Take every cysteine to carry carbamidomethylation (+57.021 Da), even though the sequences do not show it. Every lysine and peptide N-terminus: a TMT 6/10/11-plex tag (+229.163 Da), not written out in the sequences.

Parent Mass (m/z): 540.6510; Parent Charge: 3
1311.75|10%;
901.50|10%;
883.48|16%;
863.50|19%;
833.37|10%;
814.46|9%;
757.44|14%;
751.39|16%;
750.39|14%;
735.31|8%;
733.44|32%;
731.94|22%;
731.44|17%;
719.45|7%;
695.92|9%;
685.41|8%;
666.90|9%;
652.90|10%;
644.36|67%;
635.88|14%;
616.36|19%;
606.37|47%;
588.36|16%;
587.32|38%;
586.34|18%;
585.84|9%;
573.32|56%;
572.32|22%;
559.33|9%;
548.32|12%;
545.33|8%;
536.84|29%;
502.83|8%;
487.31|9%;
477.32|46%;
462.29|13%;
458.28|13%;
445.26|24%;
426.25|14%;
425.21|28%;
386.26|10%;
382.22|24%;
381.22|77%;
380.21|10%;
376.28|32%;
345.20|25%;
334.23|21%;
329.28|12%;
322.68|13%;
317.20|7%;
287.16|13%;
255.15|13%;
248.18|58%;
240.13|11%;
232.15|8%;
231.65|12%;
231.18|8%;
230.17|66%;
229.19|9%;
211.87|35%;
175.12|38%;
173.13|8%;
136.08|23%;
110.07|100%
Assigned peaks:
376.28,y(1) +K
477.32,y(2) +T
606.37,y(3) +E
719.45,y(4) +L
863.50,y(6) +GS
317.20,b(1) +S
445.26,b(2) +Q
573.32,b(3) +Q
644.36,b(4) +A
757.44,b(5) +I
814.46,b(6) +G
901.50,b(7) +S
588.36,y(3)-H2O
883.48,b(7)-H2O
545.33,a(3)
616.36,a(4)
230.17,intact tag
Possible peptides:
1. SQQAIGSLETK (prob. 99%)
Mass error: +1.0 ppm | Share of listed intensity explained: 33% | Cleavages seen: 10 of 10 | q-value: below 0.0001 | Source protein: Carboxysome shell protein CcmK4 (ccmK4, Q31RK2) | Location: 2-12 | Taxon: Synechococcus elongatus | Neutral mass: 1618.931 Da | Order taken from the database: none

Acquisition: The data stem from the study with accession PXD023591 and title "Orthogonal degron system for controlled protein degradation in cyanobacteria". Sample species: Synechococcus elongatus PCC 7942 = FACHB-805. Protease used: trypsin.